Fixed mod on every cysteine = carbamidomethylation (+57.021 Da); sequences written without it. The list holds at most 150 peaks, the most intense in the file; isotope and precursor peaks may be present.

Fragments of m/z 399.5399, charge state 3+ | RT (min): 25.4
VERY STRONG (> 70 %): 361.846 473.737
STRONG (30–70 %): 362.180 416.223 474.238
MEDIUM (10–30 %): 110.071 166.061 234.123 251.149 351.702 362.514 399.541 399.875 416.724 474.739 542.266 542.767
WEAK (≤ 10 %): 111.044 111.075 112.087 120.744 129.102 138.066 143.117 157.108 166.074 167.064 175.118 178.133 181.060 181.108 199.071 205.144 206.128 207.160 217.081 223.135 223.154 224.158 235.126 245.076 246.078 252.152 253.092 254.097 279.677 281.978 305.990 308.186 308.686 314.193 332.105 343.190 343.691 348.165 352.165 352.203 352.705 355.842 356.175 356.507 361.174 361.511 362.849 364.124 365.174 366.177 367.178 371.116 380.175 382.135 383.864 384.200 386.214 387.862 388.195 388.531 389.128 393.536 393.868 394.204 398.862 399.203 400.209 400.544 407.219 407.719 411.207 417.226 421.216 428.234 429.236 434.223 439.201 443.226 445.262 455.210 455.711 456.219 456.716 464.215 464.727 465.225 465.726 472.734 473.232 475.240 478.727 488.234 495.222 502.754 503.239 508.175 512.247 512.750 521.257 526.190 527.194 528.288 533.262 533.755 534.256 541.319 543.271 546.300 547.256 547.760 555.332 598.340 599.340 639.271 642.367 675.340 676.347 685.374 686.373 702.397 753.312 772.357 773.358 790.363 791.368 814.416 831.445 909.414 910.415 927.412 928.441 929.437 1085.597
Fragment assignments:
y1 +R: 175.118
y3 +NR: 445.262
y3++: 223.135
y4++ +L: 279.677
y5++ +G: 308.186
y6 +S: 702.397
y6++: 351.702
y7 +E: 831.445
y7++: 416.223
y8++ +D: 473.737
y9++ +H: 542.266
y9+++: 361.846
b2 +LH: 251.149
b3 +D: 366.177
b4 +E: 495.222
b6 +SG: 639.271
y1-H2O: 157.108
y2-NH3: 314.193
y3-NH3: 428.234
y4-NH3: 541.319
y5-NH3: 598.340
y6-NH3: 685.374
y6-NH3++: 343.190
y7-NH3: 814.416
y7-H2O++: 407.219
y8-NH3: 929.437
y8-H2O++: 464.727
y8-NH3++: 465.225
y9-H2O++: 533.262
y9-NH3++: 533.755
b3-H2O: 348.165
b9-NH3++: 503.239
a2: 223.154
p-H2O+++: 393.536
p-NH3+++: 393.868
p+++: 399.541
int(ES-H2O): 199.071
int(ES): 217.081
int(DE): 245.076
int(HD): 253.092
int(DES): 332.105
int(HDE-H2O): 364.124
int(HDE): 382.135
int(DESG): 389.128
immonium H: 110.071
immonium R-NH3: 112.087
immonium H M+1: 111.075
a2 M+1: 224.158
int(DE) M+1: 246.078
b2 M+1: 252.152
int(HD) M+1: 254.097
y5++ M+1: 308.686
y6-NH3++ M+1: 343.691
y6++ M+1: 352.203
y6++ M+2: 352.705
y9+++ M+1: 362.180
y9+++ M+2: 362.514
y9+++ M+3: 362.849
b3 M+1: 367.178
p-NH3+++ M+1: 394.204
p+++ M+1: 399.875
p+++ M+2: 400.209
p+++ M+3: 400.544
y7-H2O++ M+1: 407.719
y7++ M+1: 416.724
y7++ M+2: 417.226
y3-NH3 M+1: 429.236
y8-NH3++ M+1: 465.726
y8++ M+1: 474.238
y8++ M+2: 474.739
y8++ M+3: 475.240
y9-NH3++ M+1: 534.256
y9++ M+1: 542.767
y9++ M+2: 543.271
y5-NH3 M+1: 599.340
y6-NH3 M+1: 686.373
Interpretation: LHDESGLNRR - 0.99
Modified residues: none
Taxon: Homo sapiens
Neutral mass: 1195.598 Da

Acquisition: Taxon: Homo sapiens. The fragmentation method was HCD.